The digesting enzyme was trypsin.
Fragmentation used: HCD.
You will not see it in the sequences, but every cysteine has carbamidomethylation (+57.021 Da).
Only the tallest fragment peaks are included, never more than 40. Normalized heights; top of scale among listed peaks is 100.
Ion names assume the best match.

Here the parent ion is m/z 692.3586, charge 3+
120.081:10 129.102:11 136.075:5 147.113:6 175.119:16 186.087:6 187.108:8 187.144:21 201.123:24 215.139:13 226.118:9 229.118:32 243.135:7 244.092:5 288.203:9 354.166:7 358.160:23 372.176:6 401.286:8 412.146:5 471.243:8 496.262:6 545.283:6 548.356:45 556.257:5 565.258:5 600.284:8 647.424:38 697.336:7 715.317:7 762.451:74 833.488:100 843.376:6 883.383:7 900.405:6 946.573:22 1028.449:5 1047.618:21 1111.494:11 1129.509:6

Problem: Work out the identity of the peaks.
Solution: 175.119 [y1 +R]; 288.203 [y2 +L]; 401.286 [y3 +I]; 548.356 [y4 +F]; 647.424 [y5 +V]; 762.451 [y6 +N(+0.98)]; 833.488 [y7 +A]; 946.573 [y8 +L]; 1047.618 [y9 +T]; 229.118 [b2 +VE]; 358.160 [b3 +E]; 471.243 [b4 +L]; 600.284 [b5 +E]; 715.317 [b6 +D]; 843.376 [b7 +Q]; 900.405 [b8 +G]; 1028.449 [b9 +Q]; 1129.509 [b10 +T]; 1111.494 [b10-H2O]; 201.123 [a2]; 186.087 [QG internal]; 187.144 [TL-CO internal]; 215.139 [TL internal]; 243.135 [EL internal]; 244.092 [DQ internal]; 354.166 [EEL-H2O internal]; 372.176 [EEL internal]; 120.081 [imm F]

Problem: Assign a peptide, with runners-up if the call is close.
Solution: VEELEDQGQTLAN(+0.98)VFILR (confidence 99%)